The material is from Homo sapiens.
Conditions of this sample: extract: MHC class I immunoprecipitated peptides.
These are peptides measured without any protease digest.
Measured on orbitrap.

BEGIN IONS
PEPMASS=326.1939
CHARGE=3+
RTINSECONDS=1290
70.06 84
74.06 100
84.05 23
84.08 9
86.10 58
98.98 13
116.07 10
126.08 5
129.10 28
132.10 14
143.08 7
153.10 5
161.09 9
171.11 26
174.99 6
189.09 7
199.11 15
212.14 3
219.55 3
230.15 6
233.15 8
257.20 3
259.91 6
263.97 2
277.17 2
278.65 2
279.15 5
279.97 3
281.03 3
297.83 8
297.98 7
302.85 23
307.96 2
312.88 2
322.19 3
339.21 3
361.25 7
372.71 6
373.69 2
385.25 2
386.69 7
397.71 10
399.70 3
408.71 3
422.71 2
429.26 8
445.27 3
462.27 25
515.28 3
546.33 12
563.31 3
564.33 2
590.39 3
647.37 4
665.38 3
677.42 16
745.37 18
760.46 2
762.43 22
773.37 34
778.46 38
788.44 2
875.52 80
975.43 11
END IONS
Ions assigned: 70.06 [immonium P], 74.06 [a1], 84.08 [immonium K-NH3], 86.10 [immonium L/I], 132.10 [y1], 161.09 [int. TS-CO], 171.11 [a2], 189.09 [int. TS], 199.11 [b2], 212.14 [int. TK-H2O], 230.15 [int. TK], 233.15 [y2], 257.20 [int. KK], 339.21 [y6++], 361.25 [y3], 372.71 [b7++], 429.26 [y8-H2O++], 445.27 [int. STKK], 515.28 [int. PTSTK], 590.39 [y5], 677.42 [y6], 760.46 [y7-H2O], 778.46 [y7], 875.52 [y8]
Rank 1: TPTSTKKTL
Confidence: secure
Formula: C42H77N11O15
Calculated monoisotopic mass: 975.5601 Da
Precursor mass error: -0.2 ppm
Intensity explained: 60%
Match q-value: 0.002
Protein's organism: Homo sapiens
Measured neutral mass: 975.560 Da